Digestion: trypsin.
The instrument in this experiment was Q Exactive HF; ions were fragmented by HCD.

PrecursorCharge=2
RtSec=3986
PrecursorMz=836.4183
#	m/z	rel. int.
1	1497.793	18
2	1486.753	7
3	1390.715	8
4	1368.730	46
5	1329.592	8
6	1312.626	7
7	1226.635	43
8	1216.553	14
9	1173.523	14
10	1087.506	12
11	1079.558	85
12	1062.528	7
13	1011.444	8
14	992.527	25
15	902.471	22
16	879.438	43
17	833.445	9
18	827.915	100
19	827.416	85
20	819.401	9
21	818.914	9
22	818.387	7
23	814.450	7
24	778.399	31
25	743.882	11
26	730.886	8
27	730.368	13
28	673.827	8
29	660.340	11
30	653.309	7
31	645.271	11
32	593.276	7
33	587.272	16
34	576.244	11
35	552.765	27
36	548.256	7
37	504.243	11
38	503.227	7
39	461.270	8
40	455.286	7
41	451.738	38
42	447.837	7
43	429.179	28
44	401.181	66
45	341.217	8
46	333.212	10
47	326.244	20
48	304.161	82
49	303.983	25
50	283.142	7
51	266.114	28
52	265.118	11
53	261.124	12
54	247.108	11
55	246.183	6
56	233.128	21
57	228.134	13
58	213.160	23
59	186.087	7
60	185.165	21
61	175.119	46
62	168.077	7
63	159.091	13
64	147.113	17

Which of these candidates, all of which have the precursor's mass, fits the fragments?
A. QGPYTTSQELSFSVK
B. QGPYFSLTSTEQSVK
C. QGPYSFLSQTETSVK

B, that is, QGPYFSLTSTEQSVK. Matched b and y ion counts: 8 for A, 14 for B and 10 for C.

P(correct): 99%
Explained peaks:
| m/z | ion |
|---|---|
| 147.113 | y1 |
| 168.077 | b2-H2O |
| 186.087 | b2 |
| 233.128 | int. PY-CO |
| 246.183 | y2 |
| 261.124 | int. PY |
| 266.114 | b3-NH3 |
| 283.142 | b3 |
| 333.212 | y3 |
| 429.179 | b4-NH3 |
| 461.270 | y4 |
| 576.244 | b5-NH3 |
| 593.276 | b5 |
| 743.882 | y13^2+ |
| 778.399 | y7 |
| 827.416 | precursor-H2O^2+ |
| 827.915 | precursor-NH3^2+ |
| 879.438 | y8 |
| 992.527 | y9 |
| 1062.528 | y10-NH3 |
| 1079.558 | y10 |
| 1226.635 | y11 |
| 1486.753 | y13 |